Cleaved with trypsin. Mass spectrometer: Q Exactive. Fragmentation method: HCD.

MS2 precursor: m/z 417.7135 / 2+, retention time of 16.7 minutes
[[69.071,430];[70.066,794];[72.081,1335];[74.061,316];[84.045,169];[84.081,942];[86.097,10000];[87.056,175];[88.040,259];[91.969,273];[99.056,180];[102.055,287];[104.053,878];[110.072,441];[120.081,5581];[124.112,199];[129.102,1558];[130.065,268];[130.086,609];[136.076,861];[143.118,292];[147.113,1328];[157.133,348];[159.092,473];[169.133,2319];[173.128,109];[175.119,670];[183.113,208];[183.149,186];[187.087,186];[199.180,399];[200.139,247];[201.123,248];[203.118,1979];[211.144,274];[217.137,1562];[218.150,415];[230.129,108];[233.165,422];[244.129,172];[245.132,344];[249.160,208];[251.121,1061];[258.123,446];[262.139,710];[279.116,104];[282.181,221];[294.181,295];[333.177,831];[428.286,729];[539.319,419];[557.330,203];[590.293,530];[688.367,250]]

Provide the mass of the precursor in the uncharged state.
M = (m/z − 1.00728) × 2 = 833.412 Da.

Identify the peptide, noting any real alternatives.
IMAWADK
Confidence: fairly confident

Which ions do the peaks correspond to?
86.10 is L/I immonium | 217.14 is a2+ | 129.10 is y1-H2O+ | 147.11 is y1+ | 84.08 is K-NH3 immonium | 104.05 is M immonium | 333.18 is y3+ | 262.14 is y2+ | 130.09 is y1-NH3+ | 590.29 is y5+ | 159.09 is W immonium | 245.13 is b2+ | 88.04 is D immonium | 244.13 is y2-H2O+

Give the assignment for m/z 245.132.
m/z 245.132 corresponds to b2+, i.e. the first 2 residues (IM), charge 1+.

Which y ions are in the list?
y1, y2, y3 and y5.

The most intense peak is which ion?
m/z: 86.097 | Ion: L/I immonium | Description: the immonium ion of leucine or isoleucine

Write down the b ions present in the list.
b2.